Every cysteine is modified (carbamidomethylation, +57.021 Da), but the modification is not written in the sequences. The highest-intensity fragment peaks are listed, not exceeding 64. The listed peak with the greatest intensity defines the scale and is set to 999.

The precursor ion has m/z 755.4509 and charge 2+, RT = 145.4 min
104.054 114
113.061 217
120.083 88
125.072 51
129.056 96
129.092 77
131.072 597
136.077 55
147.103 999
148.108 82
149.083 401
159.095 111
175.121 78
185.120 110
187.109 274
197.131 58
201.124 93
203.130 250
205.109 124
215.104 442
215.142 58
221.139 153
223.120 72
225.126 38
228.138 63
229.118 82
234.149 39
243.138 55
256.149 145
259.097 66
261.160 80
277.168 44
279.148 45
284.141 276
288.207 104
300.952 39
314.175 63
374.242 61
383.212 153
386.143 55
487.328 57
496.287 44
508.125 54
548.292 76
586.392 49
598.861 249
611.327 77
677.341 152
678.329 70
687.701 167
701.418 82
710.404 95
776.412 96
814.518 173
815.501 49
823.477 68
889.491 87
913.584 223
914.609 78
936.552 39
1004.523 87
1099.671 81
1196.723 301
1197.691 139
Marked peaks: 261.160 [y2], 374.242 [y3], 487.328 [y4], 586.392 [y5], 701.418 [y6], 814.518 [y7], 913.584 [y8], 1099.671 [y9], 1196.723 [y10], 598.861 [y10++], 215.104 [b2], 314.175 [b3], 187.109 [a2], 383.212 [internal-VPW], 611.327 [internal-PWVLD], 159.095 [immonium W]
Sequence: DVVPWVLDVILNK - 0.99
Cleavages seen: 10 of 12
Protein match: Proteasome adapter and scaffold protein ECM29 (ECPAS, Q5VYK3)
Location: 937-949
Organism: Homo sapiens
Neutral mass: 1508.887 Da
Peptide ends: one end was not made by the enzyme
Order not shown by the fragments: D1-V2, N12-K13

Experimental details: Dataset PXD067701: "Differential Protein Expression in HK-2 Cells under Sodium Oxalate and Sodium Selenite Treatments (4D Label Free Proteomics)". Derived from Homo sapiens. Proteins were proteolysed with trypsin. Fragmentation: HCD; instrument: Q Exactive.